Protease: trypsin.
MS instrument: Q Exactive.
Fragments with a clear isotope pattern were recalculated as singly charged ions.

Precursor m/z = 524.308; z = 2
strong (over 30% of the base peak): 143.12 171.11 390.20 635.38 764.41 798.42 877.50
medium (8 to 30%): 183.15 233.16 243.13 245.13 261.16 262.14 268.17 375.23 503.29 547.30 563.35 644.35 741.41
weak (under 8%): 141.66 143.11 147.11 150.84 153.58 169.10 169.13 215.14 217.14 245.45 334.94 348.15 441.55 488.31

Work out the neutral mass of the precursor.
It comes to 1046.601 Da, via (m/z − 1.00728) × 2.

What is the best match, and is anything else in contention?
1) AVIEFLLDK	very high, 99%

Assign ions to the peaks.
147.11  y1+
262.14  y2+
375.23  y3+
488.31  y4+
635.38  y5+
764.41  y6+
877.50  y7+
171.11  b2+
143.12  a2+
215.14  int IE-CO
233.16  int FL-CO
243.13  int IE
261.16  int FL
390.20  int IEF
503.29  int IEFL